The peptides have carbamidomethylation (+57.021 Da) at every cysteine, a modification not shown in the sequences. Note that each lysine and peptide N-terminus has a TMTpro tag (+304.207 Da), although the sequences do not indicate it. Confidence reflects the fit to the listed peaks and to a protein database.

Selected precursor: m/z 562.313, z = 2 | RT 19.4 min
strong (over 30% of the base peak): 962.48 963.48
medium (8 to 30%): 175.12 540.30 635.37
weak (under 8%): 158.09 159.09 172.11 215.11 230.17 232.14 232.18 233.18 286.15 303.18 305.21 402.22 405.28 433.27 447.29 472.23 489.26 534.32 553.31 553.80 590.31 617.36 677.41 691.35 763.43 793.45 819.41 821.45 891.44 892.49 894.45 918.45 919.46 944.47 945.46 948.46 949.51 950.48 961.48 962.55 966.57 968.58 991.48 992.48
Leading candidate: QTTWAGR 99%
Modified residues: only the fixed ones
Molecular formula: C43[13C]7H79N13[15N]2O14
Protein match: DENN domain-containing protein 4B (Dennd4b, Q3U1Y4)
Location: 938-944
Organism: Mus musculus
Neutral mass: 1122.611 Da
Residues whose order the peaks leave open: none
Interpreted peaks: 175.12 -> y1; 635.37 -> b3; 821.45 -> b4; 159.09 -> imm. W; 158.09 -> y1-NH3; 892.49 -> b5; 691.35 -> y6; 433.27 -> b1; 949.51 -> b6; 215.11 -> y2-NH3; 553.31 -> precursor-H2O++; 286.15 -> y3-NH3; 617.36 -> b3-H2O; 534.32 -> b2; 553.80 -> precursor-NH3++; 590.31 -> y5; 303.18 -> y3; 793.45 -> a4; 232.14 -> y2; 305.21 -> whole tag; 489.26 -> y4; 472.23 -> y4-NH3; 405.28 -> a1

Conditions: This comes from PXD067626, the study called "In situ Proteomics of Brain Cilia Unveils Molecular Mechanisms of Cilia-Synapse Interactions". Sample origin: Mus musculus. Experimental condition: extract: streptavidin-enriched biotinylated proteins; fraction: fraction 10. Proteins were digested with trypsin. Fragmented using HCD.